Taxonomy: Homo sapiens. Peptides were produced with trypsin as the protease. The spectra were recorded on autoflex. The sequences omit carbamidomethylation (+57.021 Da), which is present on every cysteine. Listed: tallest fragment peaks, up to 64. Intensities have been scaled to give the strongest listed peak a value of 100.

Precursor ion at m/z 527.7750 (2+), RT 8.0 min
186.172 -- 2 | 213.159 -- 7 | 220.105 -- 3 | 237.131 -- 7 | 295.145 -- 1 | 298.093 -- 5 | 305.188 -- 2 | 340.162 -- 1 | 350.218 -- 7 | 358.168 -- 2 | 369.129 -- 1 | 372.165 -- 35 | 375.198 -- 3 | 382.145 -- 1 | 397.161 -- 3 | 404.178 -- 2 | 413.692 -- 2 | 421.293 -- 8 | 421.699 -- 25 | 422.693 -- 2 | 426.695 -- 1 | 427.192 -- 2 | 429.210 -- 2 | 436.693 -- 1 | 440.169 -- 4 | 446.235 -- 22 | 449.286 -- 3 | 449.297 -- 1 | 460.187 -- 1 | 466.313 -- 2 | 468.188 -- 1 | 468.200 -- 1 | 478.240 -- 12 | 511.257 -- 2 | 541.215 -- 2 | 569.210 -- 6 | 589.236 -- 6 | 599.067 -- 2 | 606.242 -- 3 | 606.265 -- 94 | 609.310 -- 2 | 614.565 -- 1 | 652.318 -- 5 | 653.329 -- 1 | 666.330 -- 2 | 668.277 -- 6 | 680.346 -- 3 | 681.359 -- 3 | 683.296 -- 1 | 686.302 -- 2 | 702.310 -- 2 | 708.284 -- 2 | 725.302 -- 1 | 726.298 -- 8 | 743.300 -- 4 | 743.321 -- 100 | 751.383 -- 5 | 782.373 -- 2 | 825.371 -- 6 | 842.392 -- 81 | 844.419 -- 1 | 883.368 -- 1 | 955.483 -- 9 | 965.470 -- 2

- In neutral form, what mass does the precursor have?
  From (m/z − 1.00728) × 2 we get 1053.535 Da.

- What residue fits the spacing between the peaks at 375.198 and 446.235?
  The observed gap, 71.037, agrees with the residue mass of alanine (A), 71.037.

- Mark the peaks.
  b2 at 213.16; internal IVH at 350.22; y3-NH3 at 358.17; y6(2+) at 372.17; y3 at 375.20; internal VHC at 397.16; a4 at 421.29; y7(2+) at 421.70; y4-NH3 at 429.21; internal HCAA at 440.17; y4 at 446.24; b4 at 449.29; internal VHCA at 468.20; y8(2+) at 478.24; y5-NH3 at 589.24; y5 at 606.27; b5 at 609.31; b6 at 680.35; y6-NH3 at 726.30; y6 at 743.32; b7 at 751.38; y7-NH3 at 825.37; y7 at 842.39; y8 at 955.48

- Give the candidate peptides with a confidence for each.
  VIVHCAAER
Certainty: 0.99

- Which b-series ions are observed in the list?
  b2, b4, b5, b6 and b7.

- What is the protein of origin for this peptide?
  Methionine adenosyltransferase 2 subunit beta (MAT2B, Q9NZL9), residues 89 to 97.

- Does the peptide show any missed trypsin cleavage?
  Count: 0.